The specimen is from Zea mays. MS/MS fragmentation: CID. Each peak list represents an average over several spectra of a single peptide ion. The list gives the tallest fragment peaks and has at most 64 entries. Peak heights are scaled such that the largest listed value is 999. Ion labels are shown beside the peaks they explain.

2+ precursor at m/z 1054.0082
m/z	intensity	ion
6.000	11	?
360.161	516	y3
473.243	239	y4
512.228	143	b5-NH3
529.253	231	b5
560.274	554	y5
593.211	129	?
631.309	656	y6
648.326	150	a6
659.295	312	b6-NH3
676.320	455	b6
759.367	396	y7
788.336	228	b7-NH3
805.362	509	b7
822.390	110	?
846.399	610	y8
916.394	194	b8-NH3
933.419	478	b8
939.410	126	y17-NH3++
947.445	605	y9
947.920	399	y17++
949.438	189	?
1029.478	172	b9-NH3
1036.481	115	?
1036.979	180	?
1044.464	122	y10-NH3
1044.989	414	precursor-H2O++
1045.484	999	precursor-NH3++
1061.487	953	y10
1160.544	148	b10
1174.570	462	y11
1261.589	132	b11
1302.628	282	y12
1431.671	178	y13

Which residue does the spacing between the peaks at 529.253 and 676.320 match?
It works out to 147.067, which fits phenylalanine (F) (residue mass 147.068).

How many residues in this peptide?
Residues: 19.

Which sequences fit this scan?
{"VLSDNFEQLNTSQASIFGH": 0.99}